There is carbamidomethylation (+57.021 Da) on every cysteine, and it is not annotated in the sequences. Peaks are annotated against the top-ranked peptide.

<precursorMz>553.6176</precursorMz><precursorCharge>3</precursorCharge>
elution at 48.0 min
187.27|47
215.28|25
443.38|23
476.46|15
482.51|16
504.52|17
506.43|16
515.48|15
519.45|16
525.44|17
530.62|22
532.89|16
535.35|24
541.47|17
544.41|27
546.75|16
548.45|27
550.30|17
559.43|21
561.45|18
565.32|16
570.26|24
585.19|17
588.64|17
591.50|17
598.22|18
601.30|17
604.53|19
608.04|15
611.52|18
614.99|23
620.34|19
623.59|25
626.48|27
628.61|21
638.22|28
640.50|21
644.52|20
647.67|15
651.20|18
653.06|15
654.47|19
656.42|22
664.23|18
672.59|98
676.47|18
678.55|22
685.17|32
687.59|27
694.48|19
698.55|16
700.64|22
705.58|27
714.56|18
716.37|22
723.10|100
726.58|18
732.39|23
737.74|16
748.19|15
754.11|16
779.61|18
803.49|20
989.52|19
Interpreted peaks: 187.27 a2; 215.28 b2; 559.43 y9²⁺; 672.59 y11²⁺; 723.10 y12²⁺; 732.39 y6; 779.61 y13²⁺; 803.49 y7; 989.52 y8
Best candidate: TLTPEQWAKEQEAK
Confidence in the match: 0.99
Modifications: none | Formula: C73H115N19O25 | Theoretical neutral mass: 1657.8312 Da | Share of listed intensity explained: 26% | Bonds covered: 7 of 13 | Protein match: BolA-like protein 2 (BOLA2B, A0A6J0U1K8) | Protein's organism: Pogona vitticeps | Neutral mass: 1657.831 Da | Stretches of unproven order: P4-E5, K9-K14

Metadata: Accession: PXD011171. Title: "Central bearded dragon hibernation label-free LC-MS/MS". The biological source of the sample is Pogona vitticeps. Digest: trypsin. Mass spectrometer: Orbitrap Fusion Lumos. Fragment m/z values are accurate only to about 0.5.